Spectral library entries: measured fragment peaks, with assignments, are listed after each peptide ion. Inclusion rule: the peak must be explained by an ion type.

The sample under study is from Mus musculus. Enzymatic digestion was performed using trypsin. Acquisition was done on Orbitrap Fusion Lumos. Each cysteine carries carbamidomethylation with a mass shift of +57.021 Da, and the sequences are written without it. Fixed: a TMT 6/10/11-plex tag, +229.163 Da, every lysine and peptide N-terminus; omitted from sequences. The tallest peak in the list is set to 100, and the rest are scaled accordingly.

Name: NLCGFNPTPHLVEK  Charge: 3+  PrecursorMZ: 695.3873
120.081[60] = immonium F
171.113[21] = internal PT-CO
177.103[6] = internal GF-CO
181.098[6] = internal PT-H2O
199.108[6] = internal PT
205.097[5] = internal GF
207.125[23] = internal PH-CO
223.156[12] = internal HL-CO
230.171[100] = intact tag
235.120[78] = internal PH
251.151[15] = internal HL
344.214[36] = b1
348.204[13] = internal PHL
376.277[73] = y1
427.770[16] = y5++
429.304[12] = a2
457.299[28] = b2
487.309[9] = y2-H2O
505.320[55] = y2
589.335[10] = a3
604.388[91] = y3
617.330[46] = b3
674.351[68] = b4
717.473[66] = y4
793.425[37] = a5
821.419[51] = b5
854.532[19] = y5
907.468[16] = a6
935.463[90] = b6
951.585[33] = y6
1052.630[5] = y7
1105.572[7] = a8
1133.563[9] = b8
Confidence: 99%

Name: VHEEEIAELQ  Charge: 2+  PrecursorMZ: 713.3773
147.077[41] = y1
157.134[2] = internal IA-CO
173.092[2] = internal AE-CO
185.129[3] = internal IA
201.087[6] = internal AE
230.170[14] = intact tag
241.082[2] = internal EE-H2O
242.150[1] = y2-H2O
243.134[5] = y2-NH3
259.093[3] = internal EE
260.161[13] = y2
267.109[3] = internal HE
301.244[5] = a1
314.172[3] = internal EIA
329.239[13] = b1
378.141[2] = internal HEE-H2O
388.136[2] = internal EEE
396.152[1] = internal HEE
418.211[9] = b5-H2O++
427.216[100] = b5++
438.303[4] = a2
466.298[22] = b2
474.753[4] = b6-H2O++
483.759[13] = b6++
519.277[4] = b7++
525.194[3] = internal HEEE
567.345[3] = a3
595.341[16] = b3
696.389[5] = a4
724.383[19] = b4
825.431[13] = a5
835.414[2] = b5-H2O
853.426[55] = b5
938.514[6] = a6
966.509[15] = b6
1009.550[2] = a7
1037.546[10] = b7
1166.590[6] = b8
Confidence: 99%